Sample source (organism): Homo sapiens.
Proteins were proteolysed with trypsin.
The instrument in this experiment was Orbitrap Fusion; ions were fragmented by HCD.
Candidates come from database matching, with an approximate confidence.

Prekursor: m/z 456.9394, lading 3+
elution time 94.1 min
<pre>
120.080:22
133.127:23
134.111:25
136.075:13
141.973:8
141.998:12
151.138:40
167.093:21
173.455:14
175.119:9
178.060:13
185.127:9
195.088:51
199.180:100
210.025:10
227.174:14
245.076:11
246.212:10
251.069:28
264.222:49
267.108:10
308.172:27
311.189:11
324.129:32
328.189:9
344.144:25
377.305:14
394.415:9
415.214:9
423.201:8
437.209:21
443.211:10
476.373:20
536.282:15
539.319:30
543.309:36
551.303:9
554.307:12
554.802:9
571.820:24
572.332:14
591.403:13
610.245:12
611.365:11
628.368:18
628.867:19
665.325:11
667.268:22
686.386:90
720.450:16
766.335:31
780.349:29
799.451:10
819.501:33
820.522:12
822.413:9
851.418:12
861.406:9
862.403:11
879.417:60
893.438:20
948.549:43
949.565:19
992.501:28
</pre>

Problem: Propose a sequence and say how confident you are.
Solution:
  LLGHEVEDVIIK(+4) (high)

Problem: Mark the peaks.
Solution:
133.13 → y1-H2O
134.11 → y1-NH3
151.14 → y1
199.18 → a2
227.17 → b2
246.21 → y2-H2O
264.22 → y2
308.17 → int. LGH
324.13 → int. GHE
328.19 → int. DVI
344.14 → int. VED
377.31 → y3
423.20 → int. GHEV
443.21 → int. VEDV
476.37 → y4
543.31 → y9 2+
571.82 → y10 2+
591.40 → y5
628.37 → y11 2+
628.87 → y11 2+ isotope
720.45 → y6
819.50 → y7
893.44 → b8
948.55 → y8
992.50 → b9

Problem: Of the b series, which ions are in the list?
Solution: b2, b8 and b9.